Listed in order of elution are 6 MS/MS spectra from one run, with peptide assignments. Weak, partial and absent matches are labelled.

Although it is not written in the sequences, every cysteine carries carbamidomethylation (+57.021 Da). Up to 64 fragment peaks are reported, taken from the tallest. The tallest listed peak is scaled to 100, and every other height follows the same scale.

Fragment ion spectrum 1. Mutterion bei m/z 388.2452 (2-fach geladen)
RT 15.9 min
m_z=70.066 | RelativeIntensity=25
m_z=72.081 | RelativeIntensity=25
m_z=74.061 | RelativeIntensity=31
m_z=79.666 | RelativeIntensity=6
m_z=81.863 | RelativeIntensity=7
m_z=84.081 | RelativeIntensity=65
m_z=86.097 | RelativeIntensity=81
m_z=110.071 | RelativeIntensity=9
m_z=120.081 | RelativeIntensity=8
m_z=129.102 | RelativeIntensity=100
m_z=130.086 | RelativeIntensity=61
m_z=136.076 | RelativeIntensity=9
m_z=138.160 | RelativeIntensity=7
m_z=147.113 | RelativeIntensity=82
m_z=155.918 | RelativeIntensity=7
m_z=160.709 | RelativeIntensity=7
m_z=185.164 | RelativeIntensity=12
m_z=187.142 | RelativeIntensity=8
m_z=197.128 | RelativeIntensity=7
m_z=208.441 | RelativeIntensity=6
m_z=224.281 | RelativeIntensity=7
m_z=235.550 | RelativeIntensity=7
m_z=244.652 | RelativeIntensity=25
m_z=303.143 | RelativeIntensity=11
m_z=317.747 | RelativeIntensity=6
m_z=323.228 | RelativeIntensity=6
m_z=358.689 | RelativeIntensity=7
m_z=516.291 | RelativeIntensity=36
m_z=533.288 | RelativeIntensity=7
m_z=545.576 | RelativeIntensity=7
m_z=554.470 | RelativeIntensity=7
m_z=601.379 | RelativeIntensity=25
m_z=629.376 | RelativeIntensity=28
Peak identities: -
Best candidate: none found

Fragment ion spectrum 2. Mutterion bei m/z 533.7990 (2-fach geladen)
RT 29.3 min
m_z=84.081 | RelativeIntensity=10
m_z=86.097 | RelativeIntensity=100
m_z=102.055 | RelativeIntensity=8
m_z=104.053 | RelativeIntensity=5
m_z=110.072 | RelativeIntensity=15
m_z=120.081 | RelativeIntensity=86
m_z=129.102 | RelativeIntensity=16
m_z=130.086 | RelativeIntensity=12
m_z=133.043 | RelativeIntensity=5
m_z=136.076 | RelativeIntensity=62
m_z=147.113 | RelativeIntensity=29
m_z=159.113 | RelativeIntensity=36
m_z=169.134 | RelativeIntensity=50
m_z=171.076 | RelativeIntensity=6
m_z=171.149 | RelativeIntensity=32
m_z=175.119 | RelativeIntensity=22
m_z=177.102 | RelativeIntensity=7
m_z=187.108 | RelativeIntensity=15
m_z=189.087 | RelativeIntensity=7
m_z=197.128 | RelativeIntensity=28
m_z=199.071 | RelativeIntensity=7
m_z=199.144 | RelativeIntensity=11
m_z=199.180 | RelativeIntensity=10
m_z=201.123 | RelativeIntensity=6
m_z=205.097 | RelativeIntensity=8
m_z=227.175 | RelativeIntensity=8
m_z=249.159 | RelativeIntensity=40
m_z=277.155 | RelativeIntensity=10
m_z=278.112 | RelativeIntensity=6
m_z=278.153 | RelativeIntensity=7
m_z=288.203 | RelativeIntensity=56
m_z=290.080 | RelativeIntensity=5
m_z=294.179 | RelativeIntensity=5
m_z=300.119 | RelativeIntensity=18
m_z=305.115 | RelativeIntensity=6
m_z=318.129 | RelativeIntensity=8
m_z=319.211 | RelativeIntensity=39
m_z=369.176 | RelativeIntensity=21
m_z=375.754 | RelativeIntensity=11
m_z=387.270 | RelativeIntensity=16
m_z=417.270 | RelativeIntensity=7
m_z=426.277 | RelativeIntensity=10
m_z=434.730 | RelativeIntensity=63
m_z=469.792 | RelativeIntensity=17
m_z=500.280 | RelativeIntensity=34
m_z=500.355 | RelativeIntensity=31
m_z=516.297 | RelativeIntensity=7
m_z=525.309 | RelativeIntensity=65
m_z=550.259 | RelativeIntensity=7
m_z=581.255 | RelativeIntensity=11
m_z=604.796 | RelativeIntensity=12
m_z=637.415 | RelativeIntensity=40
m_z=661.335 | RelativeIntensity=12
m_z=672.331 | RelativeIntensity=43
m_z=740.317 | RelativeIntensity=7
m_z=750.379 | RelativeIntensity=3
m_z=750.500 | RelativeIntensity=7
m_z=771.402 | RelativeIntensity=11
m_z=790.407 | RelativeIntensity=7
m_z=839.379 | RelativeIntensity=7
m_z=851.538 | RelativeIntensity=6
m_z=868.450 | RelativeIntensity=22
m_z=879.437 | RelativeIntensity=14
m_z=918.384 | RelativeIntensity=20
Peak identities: 175.119 (y1 +R), 288.203 (y2 +L), 500.280 (y4 +PD), 672.331 (y6 +GD), 771.402 (y7 +V), 868.450 (y8 +P), 434.730 (y8 2+), 199.144 (b2 +VV), 171.149 (a2), 369.176 (int(PVGD)), 581.255 (int(PVGDPD)), 86.097 (Imm-L/I)
Best candidate: VVPVGDPDLR (90%)

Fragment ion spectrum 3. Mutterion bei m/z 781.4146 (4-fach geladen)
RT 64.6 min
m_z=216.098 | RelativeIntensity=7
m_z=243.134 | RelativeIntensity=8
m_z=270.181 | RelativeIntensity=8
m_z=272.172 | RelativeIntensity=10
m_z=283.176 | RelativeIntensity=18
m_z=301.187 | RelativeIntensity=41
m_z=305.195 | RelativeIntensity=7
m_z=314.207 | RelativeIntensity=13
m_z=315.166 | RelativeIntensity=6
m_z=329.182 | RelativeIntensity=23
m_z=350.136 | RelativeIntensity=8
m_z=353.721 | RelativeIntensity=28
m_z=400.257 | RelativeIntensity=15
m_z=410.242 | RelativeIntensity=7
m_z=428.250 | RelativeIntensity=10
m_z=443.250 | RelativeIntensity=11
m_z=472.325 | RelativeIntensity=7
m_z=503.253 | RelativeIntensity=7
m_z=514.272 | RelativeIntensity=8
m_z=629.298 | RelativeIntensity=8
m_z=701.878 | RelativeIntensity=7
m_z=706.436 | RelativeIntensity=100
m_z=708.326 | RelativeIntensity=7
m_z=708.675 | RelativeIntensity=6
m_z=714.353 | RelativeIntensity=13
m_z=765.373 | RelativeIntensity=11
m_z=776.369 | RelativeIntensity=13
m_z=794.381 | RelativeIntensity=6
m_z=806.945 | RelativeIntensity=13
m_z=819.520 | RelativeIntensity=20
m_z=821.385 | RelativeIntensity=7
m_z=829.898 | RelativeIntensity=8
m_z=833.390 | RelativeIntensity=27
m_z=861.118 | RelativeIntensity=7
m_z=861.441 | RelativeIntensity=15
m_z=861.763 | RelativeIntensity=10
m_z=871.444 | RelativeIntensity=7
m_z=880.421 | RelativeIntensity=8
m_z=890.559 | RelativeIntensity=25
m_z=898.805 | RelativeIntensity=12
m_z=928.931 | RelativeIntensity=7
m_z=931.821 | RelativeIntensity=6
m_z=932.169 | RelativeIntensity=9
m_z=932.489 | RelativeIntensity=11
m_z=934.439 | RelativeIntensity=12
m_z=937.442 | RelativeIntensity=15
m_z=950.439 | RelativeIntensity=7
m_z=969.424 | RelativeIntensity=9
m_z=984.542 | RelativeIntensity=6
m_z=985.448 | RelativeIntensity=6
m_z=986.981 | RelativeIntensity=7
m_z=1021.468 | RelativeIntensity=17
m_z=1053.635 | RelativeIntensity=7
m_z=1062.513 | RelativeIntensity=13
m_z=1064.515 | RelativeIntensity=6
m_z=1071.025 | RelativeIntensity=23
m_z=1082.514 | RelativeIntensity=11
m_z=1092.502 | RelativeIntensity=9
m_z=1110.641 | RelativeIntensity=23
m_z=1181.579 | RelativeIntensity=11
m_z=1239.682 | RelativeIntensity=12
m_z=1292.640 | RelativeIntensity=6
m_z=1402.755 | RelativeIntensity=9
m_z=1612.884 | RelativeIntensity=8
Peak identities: -
Best candidate: not identified

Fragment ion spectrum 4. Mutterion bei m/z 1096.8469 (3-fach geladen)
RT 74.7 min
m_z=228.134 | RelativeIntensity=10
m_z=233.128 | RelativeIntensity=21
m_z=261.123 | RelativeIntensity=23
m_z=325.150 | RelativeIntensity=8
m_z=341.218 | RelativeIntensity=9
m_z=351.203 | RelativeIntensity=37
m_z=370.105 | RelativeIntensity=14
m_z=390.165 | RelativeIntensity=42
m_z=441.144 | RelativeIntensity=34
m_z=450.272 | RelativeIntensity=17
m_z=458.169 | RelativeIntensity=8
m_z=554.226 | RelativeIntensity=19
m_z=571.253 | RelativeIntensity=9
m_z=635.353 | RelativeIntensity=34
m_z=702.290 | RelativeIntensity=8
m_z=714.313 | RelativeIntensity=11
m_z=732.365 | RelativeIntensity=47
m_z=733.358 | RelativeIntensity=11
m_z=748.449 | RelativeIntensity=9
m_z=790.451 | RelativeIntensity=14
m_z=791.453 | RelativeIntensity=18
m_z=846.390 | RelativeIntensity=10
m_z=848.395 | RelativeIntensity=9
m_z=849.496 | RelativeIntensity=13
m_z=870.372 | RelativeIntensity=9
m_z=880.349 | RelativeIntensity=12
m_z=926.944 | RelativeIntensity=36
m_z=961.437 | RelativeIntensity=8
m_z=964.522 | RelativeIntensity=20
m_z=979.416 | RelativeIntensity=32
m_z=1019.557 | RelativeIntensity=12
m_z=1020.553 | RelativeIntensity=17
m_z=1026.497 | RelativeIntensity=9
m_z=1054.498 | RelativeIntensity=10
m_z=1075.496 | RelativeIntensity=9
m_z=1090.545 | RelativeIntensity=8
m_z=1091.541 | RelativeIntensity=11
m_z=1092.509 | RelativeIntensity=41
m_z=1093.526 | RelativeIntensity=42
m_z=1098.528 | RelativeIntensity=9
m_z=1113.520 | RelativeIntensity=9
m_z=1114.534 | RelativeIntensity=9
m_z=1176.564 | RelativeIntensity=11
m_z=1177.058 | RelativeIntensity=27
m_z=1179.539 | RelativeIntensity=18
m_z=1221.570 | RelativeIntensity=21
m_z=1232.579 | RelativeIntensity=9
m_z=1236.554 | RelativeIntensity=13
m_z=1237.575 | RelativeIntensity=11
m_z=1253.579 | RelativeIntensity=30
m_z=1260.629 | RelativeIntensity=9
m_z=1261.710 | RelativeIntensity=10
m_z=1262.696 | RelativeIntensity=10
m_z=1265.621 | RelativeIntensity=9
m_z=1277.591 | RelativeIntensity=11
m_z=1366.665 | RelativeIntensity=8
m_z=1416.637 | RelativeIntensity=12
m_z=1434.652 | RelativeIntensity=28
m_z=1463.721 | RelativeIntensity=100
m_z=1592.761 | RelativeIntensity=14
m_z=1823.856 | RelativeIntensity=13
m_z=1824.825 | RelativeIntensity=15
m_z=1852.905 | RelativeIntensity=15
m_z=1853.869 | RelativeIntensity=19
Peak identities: -
Best candidate: no peptide assigned

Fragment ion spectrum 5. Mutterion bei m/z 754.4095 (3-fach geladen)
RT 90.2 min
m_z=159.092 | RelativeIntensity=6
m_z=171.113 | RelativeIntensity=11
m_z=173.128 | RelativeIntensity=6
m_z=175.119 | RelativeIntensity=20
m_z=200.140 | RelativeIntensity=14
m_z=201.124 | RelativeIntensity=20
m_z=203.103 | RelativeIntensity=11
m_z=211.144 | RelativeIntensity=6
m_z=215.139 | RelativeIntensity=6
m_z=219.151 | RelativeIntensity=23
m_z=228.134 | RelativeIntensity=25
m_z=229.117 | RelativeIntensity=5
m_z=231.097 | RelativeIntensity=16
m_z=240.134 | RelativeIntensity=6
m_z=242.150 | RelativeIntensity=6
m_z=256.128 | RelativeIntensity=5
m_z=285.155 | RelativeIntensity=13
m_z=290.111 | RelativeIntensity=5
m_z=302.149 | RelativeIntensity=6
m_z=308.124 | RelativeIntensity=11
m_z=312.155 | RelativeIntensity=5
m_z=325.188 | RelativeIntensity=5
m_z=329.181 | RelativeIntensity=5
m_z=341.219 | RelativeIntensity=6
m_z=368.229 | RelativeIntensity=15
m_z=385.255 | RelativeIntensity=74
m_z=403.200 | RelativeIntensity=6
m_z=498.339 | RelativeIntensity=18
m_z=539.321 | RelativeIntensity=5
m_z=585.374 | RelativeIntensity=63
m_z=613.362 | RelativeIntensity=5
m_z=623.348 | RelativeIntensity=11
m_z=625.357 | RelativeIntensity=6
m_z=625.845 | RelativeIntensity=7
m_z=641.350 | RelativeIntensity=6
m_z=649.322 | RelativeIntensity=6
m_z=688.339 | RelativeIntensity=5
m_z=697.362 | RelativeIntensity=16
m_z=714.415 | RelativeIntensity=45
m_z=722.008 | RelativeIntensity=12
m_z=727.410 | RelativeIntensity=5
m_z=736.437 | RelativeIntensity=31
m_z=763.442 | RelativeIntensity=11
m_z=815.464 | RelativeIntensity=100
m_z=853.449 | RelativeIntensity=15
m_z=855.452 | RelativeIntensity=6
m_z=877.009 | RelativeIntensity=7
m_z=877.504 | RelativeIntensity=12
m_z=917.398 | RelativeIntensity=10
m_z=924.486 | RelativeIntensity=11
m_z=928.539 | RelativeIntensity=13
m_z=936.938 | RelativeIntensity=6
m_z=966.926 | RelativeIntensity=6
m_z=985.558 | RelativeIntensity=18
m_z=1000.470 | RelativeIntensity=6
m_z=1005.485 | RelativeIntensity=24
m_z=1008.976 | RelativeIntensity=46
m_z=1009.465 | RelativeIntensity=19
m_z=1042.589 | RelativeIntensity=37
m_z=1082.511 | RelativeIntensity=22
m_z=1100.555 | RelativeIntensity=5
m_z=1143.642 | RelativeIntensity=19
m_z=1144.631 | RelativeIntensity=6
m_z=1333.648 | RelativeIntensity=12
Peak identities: 175.119 (y1 +R), 385.255 (y3 +PL), 498.339 (y4 +I), 585.374 (y5 +S), 714.415 (y6 +E), 815.464 (y7 +T), 928.539 (y8 +I), 985.558 (y9 +G), 1042.589 (y10 +G), 1143.642 (y11 +T), 308.124 (b3 +YGS), 649.322 (b6 +LLD), 1005.485 (b10), 1333.648 (b14), 368.229 (y3-NH3), 855.452 (y17-H2O 2+), 290.111 (b3-H2O), 403.200 (b4-H2O), 688.339 (b7-H2O), 1100.555 (b11-H2O), 171.113 (int(GL)), 173.128 (int(SL-CO)), 201.124 (int(SL)), 203.103 (int(TE-CO)), 211.144 (int(IP)), 215.139 (int(LT)), 228.134 (int(GGI)), 229.117 (int(LD)), 231.097 (int(TE)), 242.150 (int(GLA)), 329.181 (int(LTGG))
Best candidate: YGSLLDGLADLTGGITESIPLR (99%)

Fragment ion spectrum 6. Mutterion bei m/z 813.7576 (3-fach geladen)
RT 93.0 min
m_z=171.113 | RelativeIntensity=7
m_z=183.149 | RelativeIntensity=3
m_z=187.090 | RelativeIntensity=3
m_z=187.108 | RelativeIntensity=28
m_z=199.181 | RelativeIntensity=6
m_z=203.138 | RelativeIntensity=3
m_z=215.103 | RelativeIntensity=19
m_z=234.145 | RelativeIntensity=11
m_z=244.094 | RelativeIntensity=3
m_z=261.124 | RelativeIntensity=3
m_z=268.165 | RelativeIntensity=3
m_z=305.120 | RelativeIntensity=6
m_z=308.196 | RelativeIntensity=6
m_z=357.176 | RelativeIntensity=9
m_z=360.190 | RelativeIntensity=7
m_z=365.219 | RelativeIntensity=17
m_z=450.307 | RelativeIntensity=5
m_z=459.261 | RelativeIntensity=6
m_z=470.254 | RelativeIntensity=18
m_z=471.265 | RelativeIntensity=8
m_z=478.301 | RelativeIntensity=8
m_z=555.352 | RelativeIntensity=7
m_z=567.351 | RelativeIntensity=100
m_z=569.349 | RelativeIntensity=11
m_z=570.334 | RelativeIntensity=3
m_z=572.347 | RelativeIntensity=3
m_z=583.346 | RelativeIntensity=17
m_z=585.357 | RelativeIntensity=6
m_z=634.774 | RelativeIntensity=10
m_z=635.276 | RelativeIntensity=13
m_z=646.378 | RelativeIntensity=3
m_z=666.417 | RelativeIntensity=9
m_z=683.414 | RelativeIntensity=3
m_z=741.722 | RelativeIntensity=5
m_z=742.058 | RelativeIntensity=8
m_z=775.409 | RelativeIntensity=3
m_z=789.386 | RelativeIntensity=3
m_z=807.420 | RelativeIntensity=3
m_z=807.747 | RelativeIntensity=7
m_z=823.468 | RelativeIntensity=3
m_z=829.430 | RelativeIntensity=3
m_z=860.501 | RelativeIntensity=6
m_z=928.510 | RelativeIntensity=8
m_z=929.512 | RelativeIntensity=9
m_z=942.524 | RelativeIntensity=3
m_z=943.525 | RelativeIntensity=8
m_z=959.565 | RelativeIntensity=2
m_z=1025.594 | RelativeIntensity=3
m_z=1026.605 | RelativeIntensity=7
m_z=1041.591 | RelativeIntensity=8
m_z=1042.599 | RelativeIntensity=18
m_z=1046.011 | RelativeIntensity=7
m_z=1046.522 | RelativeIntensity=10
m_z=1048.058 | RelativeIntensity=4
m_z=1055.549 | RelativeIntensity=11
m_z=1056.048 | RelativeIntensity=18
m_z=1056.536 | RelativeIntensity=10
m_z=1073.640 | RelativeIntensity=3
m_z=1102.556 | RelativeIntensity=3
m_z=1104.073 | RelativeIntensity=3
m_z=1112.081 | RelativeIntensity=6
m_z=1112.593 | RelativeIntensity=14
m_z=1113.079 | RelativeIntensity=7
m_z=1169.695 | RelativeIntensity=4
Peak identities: -
Best candidate: no confident match

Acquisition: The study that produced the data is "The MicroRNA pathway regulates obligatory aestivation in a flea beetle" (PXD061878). Taxonomy: Psylliodes chrysocephalus. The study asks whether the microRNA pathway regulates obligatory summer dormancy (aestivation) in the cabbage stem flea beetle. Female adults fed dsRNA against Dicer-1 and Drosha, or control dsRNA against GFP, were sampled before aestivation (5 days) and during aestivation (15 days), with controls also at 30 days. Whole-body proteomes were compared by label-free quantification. Recorded for this sample: material: whole body, adult females (pool of 4). Digestion was done with trypsin. Instrument: Q Exactive (fragmentation by HCD).